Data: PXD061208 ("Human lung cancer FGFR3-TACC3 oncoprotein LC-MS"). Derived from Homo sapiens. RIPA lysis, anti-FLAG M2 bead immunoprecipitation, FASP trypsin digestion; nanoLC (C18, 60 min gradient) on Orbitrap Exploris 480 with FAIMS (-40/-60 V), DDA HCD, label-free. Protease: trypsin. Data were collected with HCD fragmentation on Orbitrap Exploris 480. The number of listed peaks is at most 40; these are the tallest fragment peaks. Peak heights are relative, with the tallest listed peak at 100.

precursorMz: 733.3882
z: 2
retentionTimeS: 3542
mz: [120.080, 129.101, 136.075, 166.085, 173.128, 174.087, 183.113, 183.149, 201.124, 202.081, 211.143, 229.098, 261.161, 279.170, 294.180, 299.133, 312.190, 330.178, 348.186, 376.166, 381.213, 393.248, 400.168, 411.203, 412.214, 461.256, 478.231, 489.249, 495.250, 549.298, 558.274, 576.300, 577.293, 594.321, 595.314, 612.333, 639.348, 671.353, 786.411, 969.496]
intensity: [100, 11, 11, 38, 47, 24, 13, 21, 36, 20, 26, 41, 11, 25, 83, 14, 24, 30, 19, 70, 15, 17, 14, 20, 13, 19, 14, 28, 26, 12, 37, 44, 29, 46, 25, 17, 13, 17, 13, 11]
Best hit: NSPLTVPMFLSLF
Estimated confidence: 99%
Alternative assignments: -
PTMs: none; Formula: C70H108N14O18S; Theoretical neutral mass: 1464.7687 Da; From protein: Myb-binding protein 1A (MYBBP1A, Q9BQG0); Protein's organism: Homo sapiens
Peak assignments:
120.08,immonium F
294.18,int(PLT-H2O)
376.17,int(PMF)
594.32,b6-H2O
166.09,y1
489.25,int(PMFL)
495.25,b5-H2O
279.17,y2
312.19,int(PLT)
174.09,a2
202.08,b2
348.19,y3-H2O
612.33,b6
299.13,b3
639.35,int(PLTVPM)
412.21,b4
261.16,y2-H2O